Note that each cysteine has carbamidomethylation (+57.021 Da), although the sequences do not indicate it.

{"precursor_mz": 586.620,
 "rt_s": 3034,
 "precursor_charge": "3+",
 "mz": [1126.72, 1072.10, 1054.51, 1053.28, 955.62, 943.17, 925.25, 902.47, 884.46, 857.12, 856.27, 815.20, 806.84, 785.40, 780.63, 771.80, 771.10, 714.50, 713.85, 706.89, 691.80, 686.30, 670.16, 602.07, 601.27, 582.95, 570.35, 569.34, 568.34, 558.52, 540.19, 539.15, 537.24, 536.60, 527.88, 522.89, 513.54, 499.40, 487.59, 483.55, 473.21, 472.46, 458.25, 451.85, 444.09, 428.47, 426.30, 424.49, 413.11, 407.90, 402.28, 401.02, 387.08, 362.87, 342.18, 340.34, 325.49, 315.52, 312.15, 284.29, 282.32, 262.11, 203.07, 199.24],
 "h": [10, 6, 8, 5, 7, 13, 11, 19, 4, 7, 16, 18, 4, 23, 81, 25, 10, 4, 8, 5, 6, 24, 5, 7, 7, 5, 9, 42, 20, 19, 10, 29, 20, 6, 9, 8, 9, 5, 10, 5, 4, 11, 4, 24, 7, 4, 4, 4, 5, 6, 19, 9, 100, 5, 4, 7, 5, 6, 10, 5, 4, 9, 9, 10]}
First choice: VVIGMDVAASEFYNDK
Estimated probability: 0.99
Modifications: none
Matched intensity: 46%
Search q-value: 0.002
Order not shown by the fragments: G4-V7, D15-K16
Peak assignments: 262.11 [y2], 539.15 [y4], 686.30 [y5], 815.20 [y6], 902.47 [y7], 451.85 [y7++], 487.59 [y8++], 522.89 [y9++], 780.63 [y14++], 199.24 [b2], 312.15 [b3], 714.50 [b7], 785.40 [b8], 856.27 [b9], 472.46 [b10++], 537.24 [b11++], 691.80 [b13++], 884.46 [y7-H2O], 1054.51 [b11-H2O], 527.88 [b11-H2O++], 601.27 [b12-H2O++], 284.29 [a3], 540.19 [y4 13C], 857.12 [b9 13C]

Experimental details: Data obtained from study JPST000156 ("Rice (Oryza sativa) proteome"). Origin (species): Oryza sativa. Sample conditions: material: undifferentiated cultured cells; extract: tryptic digest; fraction: SCX flow-through. Peptides were produced with trypsin as the protease. MS instrument: LTQ Orbitrap | fragmentation: CID. Low-resolution MS/MS; allow 0.5 m/z on fragment masses.